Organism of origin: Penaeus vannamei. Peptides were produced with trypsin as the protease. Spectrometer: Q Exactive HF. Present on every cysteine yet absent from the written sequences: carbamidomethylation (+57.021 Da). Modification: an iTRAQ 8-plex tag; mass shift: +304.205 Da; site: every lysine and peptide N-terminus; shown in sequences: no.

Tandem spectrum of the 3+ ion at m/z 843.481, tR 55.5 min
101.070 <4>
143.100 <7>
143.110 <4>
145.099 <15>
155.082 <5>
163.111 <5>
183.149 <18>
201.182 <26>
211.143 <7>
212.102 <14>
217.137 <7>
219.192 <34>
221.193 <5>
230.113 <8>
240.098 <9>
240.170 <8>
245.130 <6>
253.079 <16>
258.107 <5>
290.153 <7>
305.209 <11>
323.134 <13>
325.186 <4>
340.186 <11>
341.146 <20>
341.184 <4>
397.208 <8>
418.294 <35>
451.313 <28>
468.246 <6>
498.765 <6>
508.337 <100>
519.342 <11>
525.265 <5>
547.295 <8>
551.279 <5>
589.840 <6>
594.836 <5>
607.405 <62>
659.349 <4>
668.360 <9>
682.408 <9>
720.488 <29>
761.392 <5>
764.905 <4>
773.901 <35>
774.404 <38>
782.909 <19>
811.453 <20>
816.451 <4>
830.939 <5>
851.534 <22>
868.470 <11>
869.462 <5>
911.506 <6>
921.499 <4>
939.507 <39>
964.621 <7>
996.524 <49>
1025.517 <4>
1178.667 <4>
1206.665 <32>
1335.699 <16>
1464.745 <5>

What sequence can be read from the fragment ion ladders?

The 3+ precursor at m/z 843.481 corresponds to a neutral mass of 2527.421 Da.

y ladder, starting at 19.018 for water plus a proton, read from the C-terminus:
y1 451.313: +432.295 = K(+304.21)
y2 508.337: +57.024 = G
y3 607.405: +99.068 = V
y4 720.488: +113.083 = L/I
y5 851.534: +131.046 = M
y6 964.621: +113.087 = L/I
What remains between the final y ion and the whole peptide (MH+)? 1563.81 = an unassigned stretch

Start at 1.007 (a proton) and follow the b series from the N-terminus:
b1 418.294: +417.287 = L/I with the terminal +304.21
b2 519.342: +101.048 = T
b3 682.408: +163.066 = Y
b4 811.453: +129.045 = E
b5 868.470: +57.017 = G
b6 939.507: +71.037 = A
b7 996.524: +57.017 = G
b9 1206.665: +210.141 = tentatively L/I + P, order unknown
b10 1335.699: +129.034 = E

Across the two ladders, b 1335.699 to the complement of y 964.621: 229.12 = tentatively Q + T, order unknown

That gives LTYEGAG[gap 210.141]E[gap 229.12]LMLVGK; these steps do not settle the rest. Mass does not tell L from I, so L stands for either.

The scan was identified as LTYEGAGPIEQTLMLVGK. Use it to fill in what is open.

210.141 Da is PI, whose residues add up to 210.137.
229.12 Da is QT, whose residues add up to 229.106.
Calculated mass 2527.418 Da; observed 2527.421 Da.

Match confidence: confident
Assignments: y(2) (508.337), y(3) (607.405), b(7) (996.524), b(6) (939.507), b(1) (418.294), b(9) (1206.665), y(4) (720.488), y(1) (451.313), y(5) (851.534), b(4) (811.453), int PI-CO (183.149), b(10) (1335.699), int QT-H2O (212.102), tag ion (305.209), b(5) (868.470), b(2) (519.342), int PIE (340.186), b(3) (682.408), int EQ-H2O (240.098), int QT (230.113), int GPIE (397.208), int LM-CO (217.137), y(6) (964.621), int PI (211.143), int LM (245.130), a(6) (911.506), int PIEQ (468.246), int GP (155.082), int EQ (258.107), b(6)-H2O (921.499), a(9) (1178.667), imm. Q (101.070)